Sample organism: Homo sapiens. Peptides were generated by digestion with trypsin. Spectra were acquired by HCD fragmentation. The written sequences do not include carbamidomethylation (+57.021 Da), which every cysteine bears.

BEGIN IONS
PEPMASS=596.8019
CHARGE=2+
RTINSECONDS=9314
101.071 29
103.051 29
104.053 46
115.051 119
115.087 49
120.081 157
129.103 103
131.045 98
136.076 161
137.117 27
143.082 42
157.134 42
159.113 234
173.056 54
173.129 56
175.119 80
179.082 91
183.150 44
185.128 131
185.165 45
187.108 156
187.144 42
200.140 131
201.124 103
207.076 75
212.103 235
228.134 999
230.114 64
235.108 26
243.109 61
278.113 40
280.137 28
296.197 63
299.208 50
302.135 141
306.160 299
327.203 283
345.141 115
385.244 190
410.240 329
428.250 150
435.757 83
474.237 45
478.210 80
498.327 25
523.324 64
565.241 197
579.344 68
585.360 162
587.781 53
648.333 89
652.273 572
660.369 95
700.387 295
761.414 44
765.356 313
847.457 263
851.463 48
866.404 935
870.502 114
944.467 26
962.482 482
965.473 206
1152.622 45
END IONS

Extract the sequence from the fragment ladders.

The precursor has m/z 596.8019 and charge 2+, which gives a neutral mass of 1191.589 Da.

Start at 19.018 (water plus a proton) and follow the y series from the C-terminus:
y1 175.119: +156.101 = R
y2 306.160: +131.041 = M
y4 478.210: +172.050 = a gap consistent with D + G
y5 565.241: +87.031 = S
y6 652.273: +87.032 = S
y7 765.356: +113.083 = L/I
y8 866.404: +101.048 = T
y9 965.473: +99.069 = V
Last y ion to MH+: 227.12 = a gap consistent with A + R, or L/I + N, or Q + V

b series, reading in from the N-terminus, initial value a proton (1.007):
b? 115.051: +114.044 = maybe N, or G + G
b? 228.134: +113.083 = L/I
b? 327.203: +99.069 = V
b? 428.250: +101.047 = T

These singly charged ions give only part of the sequence: (114.044 Da)LVTLSS(172.050 Da)MR. Each L may be isoleucine.

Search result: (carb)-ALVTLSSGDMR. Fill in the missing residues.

The gap of 114.044 is (carb)-A, calculated 114.043.
The gap of 172.050 is GD, calculated 172.048.
Its calculated mass is 1191.592 Da, and the precursor gives 1191.589.

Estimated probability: 99%
Peaks accounted for: 104.05 [immonium M], 115.05 [b1], 173.06 [internal GD], 173.13 [internal VT-CO], 175.12 [y1], 200.14 [a2], 201.12 [internal VT], 228.13 [b2], 299.21 [a3], 306.16 [y2], 327.20 [b3], 410.24 [b4-H2O], 428.25 [b4], 474.24 [y9-H2O^2], 478.21 [y4], 523.32 [b5-H2O], 565.24 [y5], 652.27 [y6], 765.36 [y7], 866.40 [y8], 965.47 [y9]